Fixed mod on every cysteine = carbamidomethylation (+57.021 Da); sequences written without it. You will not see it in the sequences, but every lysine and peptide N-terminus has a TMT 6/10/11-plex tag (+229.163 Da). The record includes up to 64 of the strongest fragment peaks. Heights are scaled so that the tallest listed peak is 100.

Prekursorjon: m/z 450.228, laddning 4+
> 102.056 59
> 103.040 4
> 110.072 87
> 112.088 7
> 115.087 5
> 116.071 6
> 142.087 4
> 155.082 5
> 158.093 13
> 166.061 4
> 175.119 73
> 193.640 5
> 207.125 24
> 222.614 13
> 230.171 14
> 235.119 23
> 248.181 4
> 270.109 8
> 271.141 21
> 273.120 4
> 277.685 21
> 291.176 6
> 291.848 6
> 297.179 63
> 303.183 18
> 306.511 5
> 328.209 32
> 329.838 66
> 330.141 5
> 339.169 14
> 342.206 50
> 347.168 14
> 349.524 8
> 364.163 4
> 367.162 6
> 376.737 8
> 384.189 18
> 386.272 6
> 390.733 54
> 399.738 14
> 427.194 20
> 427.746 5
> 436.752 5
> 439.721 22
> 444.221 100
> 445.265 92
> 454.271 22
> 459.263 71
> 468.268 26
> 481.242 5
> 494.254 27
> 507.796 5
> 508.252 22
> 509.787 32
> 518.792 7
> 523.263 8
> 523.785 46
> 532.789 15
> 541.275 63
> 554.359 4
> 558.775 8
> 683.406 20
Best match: RVS(+79.97)EPHELPPGDR
How sure: very high
Elemental formula: C71[13C]4H122N22[15N]O26P | Monoisotopic mass: 1796.8774 Da | Matched intensity: 64% | Bonds covered: 7 of 12 | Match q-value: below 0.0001 | Protein: Leucine-rich repeat-containing protein 7 (Lrrc7, Q80TE7) | Residues: 1130-1142 | Organism: Mus musculus | Measured neutral mass: 1796.883 Da
Ions assigned:
  102.056 imm. E
  110.072 imm. H
  112.088 imm. R-NH3
  155.082 int PG
  158.093 y1-NH3
  175.119 y1
  193.640 b1²⁺
  207.125 int PH-CO
  222.614 y4²⁺
  230.171 tag ion
  235.119 int PH
  270.109 int PGD
  271.141 y5²⁺
  273.120 y2-NH3
  277.685 b3-H3PO4²⁺
  330.141 y3-NH3
  339.169 b6³⁺
  342.206 b4-H3PO4²⁺
  347.168 y3
  364.163 int EPH
  367.162 int PPGD
  386.272 b1
  390.733 b5-H3PO4²⁺
  427.194 y4-NH3
  439.721 b5²⁺
  444.221 y4
  459.263 b6-H3PO4²⁺
  508.252 b6²⁺
  523.263 y5-H2O
  523.785 b7-H3PO4²⁺
  541.275 y5
  554.359 b3-H3PO4
  683.406 b4-H3PO4

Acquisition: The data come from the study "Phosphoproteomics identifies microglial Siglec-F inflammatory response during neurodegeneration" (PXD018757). Organism: Mus musculus. Experimental condition: method: TMT labelled, phosphopeptide enrichment, LC-MS/MS. For digestion, trypsin was used. Fragmentation by HCD.